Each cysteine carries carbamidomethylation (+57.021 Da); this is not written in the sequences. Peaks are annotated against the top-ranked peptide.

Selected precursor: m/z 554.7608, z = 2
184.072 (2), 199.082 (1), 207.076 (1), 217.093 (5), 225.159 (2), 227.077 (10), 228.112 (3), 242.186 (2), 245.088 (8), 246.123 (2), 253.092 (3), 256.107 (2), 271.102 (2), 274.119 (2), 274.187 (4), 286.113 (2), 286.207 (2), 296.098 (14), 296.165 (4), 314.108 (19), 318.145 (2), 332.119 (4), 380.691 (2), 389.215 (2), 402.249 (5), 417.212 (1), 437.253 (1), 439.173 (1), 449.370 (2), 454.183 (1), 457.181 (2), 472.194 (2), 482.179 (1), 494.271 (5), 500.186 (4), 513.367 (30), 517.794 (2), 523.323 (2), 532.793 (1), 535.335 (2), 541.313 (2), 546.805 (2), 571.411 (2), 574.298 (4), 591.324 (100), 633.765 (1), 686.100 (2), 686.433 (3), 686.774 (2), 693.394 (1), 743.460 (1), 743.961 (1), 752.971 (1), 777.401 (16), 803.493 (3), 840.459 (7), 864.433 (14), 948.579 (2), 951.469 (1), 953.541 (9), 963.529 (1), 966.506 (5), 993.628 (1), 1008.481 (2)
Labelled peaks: 217.093 [a(3)] | 227.077 [b(3)-H2O] | 245.088 [b(3)] | 246.123 [internal SW-CO] | 256.107 [internal SW-H2O] | 274.119 [internal SW] | 274.187 [y(2)] | 296.165 [y(5)++] | 314.108 [b(4)-H2O] | 318.145 [internal PGY] | 332.119 [b(4)] | 380.691 [y(6)-NH3++] | 417.212 [internal PGYV] | 437.253 [y(3)] | 494.271 [y(4)] | 500.186 [b(5)-H2O] | 574.298 [y(5)-NH3] | 591.324 [y(5)] | 777.401 [y(6)] | 864.433 [y(7)] | 951.469 [y(8)] | 1008.481 [y(9)]
Likeliest peptide: (carb)-GGSSWPGYVR 0.99
Modifications: carbamylation on the N-terminus
Elemental formula: C49H69N15O15
Precursor error: -2.4 ppm
Explained intensity: 61%
Bond coverage: 8 of 9
Organism: Homo sapiens
Measured neutral mass: 1107.507 Da

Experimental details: The sample derives from Homo sapiens. Recorded for this sample: strain: BT-474; material: cultured breast cancer cells; extract: full proteome, hydrophilic strong anion exchange fractionation; fraction: 3. Fragmentation | HCD.